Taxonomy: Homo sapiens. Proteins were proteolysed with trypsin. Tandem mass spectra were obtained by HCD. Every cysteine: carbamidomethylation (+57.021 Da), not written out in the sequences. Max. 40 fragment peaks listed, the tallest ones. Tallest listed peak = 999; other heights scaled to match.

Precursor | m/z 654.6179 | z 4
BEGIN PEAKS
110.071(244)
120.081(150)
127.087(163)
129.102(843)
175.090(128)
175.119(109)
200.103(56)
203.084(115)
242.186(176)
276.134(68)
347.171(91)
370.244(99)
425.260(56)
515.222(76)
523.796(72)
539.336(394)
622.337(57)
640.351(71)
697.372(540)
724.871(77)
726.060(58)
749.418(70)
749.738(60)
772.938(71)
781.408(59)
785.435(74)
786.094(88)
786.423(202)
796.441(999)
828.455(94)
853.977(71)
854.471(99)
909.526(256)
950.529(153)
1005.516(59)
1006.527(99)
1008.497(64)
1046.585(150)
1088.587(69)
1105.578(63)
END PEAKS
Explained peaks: 175.119: y1; 425.260: y3; 640.351: y5; 697.372: y6; 796.441: y7; 909.526: y8; 1046.585: y9; 523.796: y9++; 772.938: y13++; 950.529: y17++; 242.186: b2; 370.244: b3; 785.435: b14++; 853.977: b15++; 622.337: y5-H2O; 828.455: y14-NH3++; 200.103: internal QA; 276.134: internal FQ; 347.171: internal QAF; 110.071: imm. H; 120.081: imm. F; 854.471: b15++ isotope
Proposed sequence: IKQAFQGAVQKELQHIVGSQHIR, very strong, 99%
Modifications: none
Elemental formula: C116H191N37O32
Monoisotopic mass: 2614.4456 Da
Error: -1.2 ppm
From protein: Tumor necrosis factor ligand superfamily member 11 (TNFSF11, O14788)
Protein positions: 119-141
Observed mass: 2614.442 Da
Residues whose order the peaks leave open: I1-K2, A4-Q6, G7-Q10, K11-Q14, S19-Q20, H21-I22